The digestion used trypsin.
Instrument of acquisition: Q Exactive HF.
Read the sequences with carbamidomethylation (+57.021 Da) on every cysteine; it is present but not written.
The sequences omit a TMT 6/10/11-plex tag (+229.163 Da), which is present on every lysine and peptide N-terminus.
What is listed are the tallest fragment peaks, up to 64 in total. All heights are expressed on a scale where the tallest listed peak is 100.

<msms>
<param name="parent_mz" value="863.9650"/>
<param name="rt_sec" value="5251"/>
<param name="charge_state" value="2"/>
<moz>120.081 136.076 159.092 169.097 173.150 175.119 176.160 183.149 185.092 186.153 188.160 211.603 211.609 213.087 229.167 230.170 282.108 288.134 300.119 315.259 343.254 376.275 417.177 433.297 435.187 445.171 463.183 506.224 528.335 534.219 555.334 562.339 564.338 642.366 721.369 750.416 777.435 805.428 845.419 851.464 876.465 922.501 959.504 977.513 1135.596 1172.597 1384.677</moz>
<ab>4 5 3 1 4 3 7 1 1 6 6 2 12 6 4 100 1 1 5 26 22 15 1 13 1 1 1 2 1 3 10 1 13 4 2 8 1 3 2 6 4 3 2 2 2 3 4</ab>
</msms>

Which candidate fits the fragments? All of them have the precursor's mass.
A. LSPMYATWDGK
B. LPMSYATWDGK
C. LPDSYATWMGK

Selected: C, LPDSYATWMGK.

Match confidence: 0.99
Annotation:
immonium Y: 136.08
immonium W: 159.09
int PD-CO: 185.09
int PD: 213.09
whole tag: 230.17
int PDS-H2O: 282.11
int TW: 288.13
int PDS: 300.12
a1: 315.26
b1: 343.25
y1: 376.28
y2: 433.30
int PDSY: 463.18
int PDSYA: 534.22
b3: 555.33
y3: 564.34
b4: 642.37
y4: 750.42
a5: 777.44
b5: 805.43
y5: 851.46
b6: 876.47
y6: 922.50
b7-H2O: 959.50
b7: 977.51
y8: 1172.60
y10: 1384.68